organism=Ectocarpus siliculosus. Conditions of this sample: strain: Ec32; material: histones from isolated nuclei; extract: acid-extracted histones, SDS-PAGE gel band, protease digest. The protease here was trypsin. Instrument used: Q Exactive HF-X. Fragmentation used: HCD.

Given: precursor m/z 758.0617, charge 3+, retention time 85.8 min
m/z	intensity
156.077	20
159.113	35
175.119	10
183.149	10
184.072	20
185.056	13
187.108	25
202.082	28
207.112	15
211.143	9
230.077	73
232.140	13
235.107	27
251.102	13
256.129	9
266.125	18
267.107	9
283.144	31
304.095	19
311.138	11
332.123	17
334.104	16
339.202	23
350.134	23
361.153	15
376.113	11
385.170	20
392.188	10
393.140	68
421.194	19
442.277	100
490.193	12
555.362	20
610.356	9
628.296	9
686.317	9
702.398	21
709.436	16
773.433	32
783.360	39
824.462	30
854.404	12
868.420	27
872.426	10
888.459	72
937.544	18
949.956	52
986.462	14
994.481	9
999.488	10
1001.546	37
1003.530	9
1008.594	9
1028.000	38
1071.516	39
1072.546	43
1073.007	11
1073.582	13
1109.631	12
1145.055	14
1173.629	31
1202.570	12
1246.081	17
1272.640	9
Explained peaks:
| m/z | ion |
|---|---|
| 159.113 | a2 |
| 175.119 | y1 |
| 187.108 | b2 |
| 232.140 | y2 |
| 334.104 | int. DAM(+15.99) |
| 339.202 | int. PLQ |
| 361.153 | b3 |
| 442.277 | y4 |
| 490.193 | b4 |
| 555.362 | y5 |
| 610.356 | int. PLQTGI |
| 702.398 | y6 |
| 709.436 | y7-CH4SO |
| 773.433 | y7 |
| 824.462 | y8-CH4SO |
| 888.459 | y8 |
| 937.544 | y9-CH4SO |
| 986.462 | b9 |
| 1001.546 | y9 |
| 1109.631 | y11-CH4SO |
| 1173.629 | y11 |
Call: SVC(+71.04)EPLQTGITAIDAM(+15.99)IPIGR
How sure: strong
Close rivals: nothing close
Monoisotopic mass: 2271.1603 Da | Precursor error: +1.3 ppm | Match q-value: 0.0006 | Protein match: ATP synthase subunit alpha, chloroplastic (atpA, D1J797) | Protein positions: 140-160 | Precursor neutral mass: 2271.163 Da | Stretches of unproven order: S1-V2, P5-G9, T11-A12, P18-I19